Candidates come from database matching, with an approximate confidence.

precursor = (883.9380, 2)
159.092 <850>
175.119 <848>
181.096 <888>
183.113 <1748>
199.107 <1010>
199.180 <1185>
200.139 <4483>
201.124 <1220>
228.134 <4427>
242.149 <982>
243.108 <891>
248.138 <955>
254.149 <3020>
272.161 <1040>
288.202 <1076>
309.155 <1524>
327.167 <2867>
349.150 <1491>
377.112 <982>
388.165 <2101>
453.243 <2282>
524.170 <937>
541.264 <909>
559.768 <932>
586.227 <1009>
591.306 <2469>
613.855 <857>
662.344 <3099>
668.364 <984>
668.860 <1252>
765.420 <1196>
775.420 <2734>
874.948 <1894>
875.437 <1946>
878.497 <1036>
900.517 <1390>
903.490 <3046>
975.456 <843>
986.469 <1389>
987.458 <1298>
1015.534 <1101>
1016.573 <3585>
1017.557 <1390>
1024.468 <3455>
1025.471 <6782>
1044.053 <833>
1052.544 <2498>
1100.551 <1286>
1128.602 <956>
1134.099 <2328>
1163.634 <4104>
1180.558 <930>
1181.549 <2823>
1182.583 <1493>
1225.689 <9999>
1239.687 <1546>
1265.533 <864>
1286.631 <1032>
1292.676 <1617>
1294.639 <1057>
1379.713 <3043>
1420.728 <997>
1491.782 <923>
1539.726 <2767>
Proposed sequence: NLC(+57.02)SEFLQLASANTAK
Conf.: near certain, 99%
Modified residues: carbamidomethylation on C3 | Chemical formula: C75H123N21O26S | Monoisotopic mass: 1765.8669 Da | Neutral mass: 1765.861 Da | Order not shown by the fragments: N1-L2, S11-K16
Fragment ions:
159.092 <850> [unknown]
175.119 <848> [unknown]
181.096 <888> [unknown]
183.113 <1748> [unknown]
199.107 <1010> [unknown]
199.180 <1185> [unknown]
200.139 <4483> [a2]
201.124 <1220> [y2-NH3]
228.134 <4427> [b2]
242.149 <982> [unknown]
243.108 <891> [unknown]
248.138 <955> [unknown]
254.149 <3020> [int(LAS-H2O)]
272.161 <1040> [int(LAS)]
288.202 <1076> [unknown]
309.155 <1524> [unknown]
327.167 <2867> [unknown]
349.150 <1491> [unknown]
377.112 <982> [int(C(+57.02)SE)]
388.165 <2101> [b3]
453.243 <2282> [unknown]
524.170 <937> [unknown]
541.264 <909> [unknown]
559.768 <932> [unknown]
586.227 <1009> [b5-H2O]
591.306 <2469> [y6]
613.855 <857> [unknown]
662.344 <3099> [y7]
668.364 <984> [unknown]
668.860 <1252> [unknown]
765.420 <1196> [unknown]
775.420 <2734> [y8]
874.948 <1894> [unknown]
875.437 <1946> [unknown]
878.497 <1036> [unknown]
900.517 <1390> [unknown]
903.490 <3046> [y9]
975.456 <843> [unknown]
986.469 <1389> [unknown]
987.458 <1298> [unknown]
1015.534 <1101> [unknown]
1016.573 <3585> [y10]
1017.557 <1390> [unknown]
1024.468 <3455> [unknown]
1025.471 <6782> [unknown]
1044.053 <833> [unknown]
1052.544 <2498> [unknown]
1100.551 <1286> [unknown]
1128.602 <956> [unknown]
1134.099 <2328> [unknown]
1163.634 <4104> [y11]
1180.558 <930> [unknown]
1181.549 <2823> [unknown]
1182.583 <1493> [unknown]
1225.689 <9999> [unknown]
1239.687 <1546> [unknown]
1265.533 <864> [unknown]
1286.631 <1032> [unknown]
1292.676 <1617> [y12]
1294.639 <1057> [unknown]
1379.713 <3043> [y13]
1420.728 <997> [unknown]
1491.782 <923> [unknown]
1539.726 <2767> [y14]

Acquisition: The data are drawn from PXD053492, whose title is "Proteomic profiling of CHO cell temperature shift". Organism: Cricetulus griseus. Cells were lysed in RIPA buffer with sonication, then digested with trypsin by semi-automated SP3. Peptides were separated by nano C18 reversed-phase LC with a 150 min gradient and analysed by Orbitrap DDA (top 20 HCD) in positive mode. Experimental condition: strain: CHO-K1 (monoclonal antibody producing); material: cells; medium: SFM-II; treatment: temperature shift to 31 °C. Peptides were generated by digestion with trypsin. Instrument: Orbitrap Eclipse, HCD.